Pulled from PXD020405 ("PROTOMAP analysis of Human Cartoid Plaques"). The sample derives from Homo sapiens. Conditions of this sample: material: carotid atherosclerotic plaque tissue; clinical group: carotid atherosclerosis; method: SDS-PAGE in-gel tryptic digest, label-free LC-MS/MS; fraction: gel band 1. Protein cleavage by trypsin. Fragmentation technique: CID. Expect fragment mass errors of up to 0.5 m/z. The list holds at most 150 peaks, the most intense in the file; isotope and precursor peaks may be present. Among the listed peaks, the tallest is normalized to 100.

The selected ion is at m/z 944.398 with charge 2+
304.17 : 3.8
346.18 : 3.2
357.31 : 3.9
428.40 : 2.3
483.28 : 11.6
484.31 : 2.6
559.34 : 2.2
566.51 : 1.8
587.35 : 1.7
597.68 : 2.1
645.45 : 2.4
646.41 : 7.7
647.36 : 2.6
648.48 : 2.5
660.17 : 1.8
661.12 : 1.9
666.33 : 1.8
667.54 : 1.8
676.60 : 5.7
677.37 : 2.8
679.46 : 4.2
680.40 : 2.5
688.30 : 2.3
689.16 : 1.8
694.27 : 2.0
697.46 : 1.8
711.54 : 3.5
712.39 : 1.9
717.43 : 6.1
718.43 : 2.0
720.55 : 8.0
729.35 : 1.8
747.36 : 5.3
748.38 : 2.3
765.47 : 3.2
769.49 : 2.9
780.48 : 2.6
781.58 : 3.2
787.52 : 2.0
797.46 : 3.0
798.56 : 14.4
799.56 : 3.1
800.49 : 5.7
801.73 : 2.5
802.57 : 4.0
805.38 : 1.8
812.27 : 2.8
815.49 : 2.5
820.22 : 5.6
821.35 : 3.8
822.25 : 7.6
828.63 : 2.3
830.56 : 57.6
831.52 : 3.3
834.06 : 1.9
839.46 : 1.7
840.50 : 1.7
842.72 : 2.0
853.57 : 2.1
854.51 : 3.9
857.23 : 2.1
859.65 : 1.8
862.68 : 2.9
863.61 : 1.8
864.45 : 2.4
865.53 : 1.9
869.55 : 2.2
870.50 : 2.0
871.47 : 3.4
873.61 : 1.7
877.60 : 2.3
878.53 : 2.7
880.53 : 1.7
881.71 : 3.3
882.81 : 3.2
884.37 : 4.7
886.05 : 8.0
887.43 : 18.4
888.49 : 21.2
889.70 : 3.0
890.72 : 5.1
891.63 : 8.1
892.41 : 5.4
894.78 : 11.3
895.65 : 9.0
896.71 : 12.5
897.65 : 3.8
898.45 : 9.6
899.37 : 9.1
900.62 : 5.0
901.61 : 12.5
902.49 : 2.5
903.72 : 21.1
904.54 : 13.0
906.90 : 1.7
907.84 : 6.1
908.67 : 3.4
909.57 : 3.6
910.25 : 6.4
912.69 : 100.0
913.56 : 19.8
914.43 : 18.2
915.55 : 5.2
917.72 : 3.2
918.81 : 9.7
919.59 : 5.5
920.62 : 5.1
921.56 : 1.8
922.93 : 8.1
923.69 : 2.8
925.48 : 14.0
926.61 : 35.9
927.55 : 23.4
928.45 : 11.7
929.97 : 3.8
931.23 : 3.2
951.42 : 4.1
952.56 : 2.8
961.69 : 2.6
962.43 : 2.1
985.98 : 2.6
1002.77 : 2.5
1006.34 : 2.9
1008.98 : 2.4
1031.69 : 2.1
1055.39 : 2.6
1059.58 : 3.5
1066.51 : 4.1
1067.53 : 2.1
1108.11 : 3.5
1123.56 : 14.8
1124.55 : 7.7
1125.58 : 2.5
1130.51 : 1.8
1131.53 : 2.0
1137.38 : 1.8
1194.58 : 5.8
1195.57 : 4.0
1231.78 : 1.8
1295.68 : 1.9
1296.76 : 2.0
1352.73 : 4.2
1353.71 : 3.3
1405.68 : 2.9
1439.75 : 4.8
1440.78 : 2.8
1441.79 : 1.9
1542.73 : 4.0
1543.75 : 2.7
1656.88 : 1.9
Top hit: VEGYSGTAGDSM[Oxidation]AYHNGR
Chance of being right: 0.99
Formula: C77H114N24O30S; Calculated monoisotopic mass: 1886.7853 Da; Backbone bonds with an ion: 11 of 17; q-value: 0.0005; From protein: Tenascin (TNC, P24821); Protein positions: 2103-2120; Organism: Homo sapiens; Neutral mass: 1886.781 Da; Order not shown by the fragments: G3-T7, N16-R18
Peak labels:
y(3) 346.18
y(4) 483.28
y(4) isotope 484.31
y(5) 646.41
y(5) isotope 647.36
y(6) 717.43
y(6) isotope 718.43
b(8)-H2O 747.36
b(8)-H2O isotope 748.38
b(8) 765.47
b(9) 822.25
y(16)++ 830.56
y(7) 864.45
y(17)-H2O++ 886.05
y(17)++ 894.78
y(8) 951.42
y(8) isotope 952.56
b(11)-H2O 1006.34
y(9) 1066.51
y(9) isotope 1067.53
y(10) 1123.56
y(10) isotope 1124.55
y(11) 1194.58
y(11) isotope 1195.57
b(14) 1405.68
b(15) 1542.73
b(15) isotope 1543.75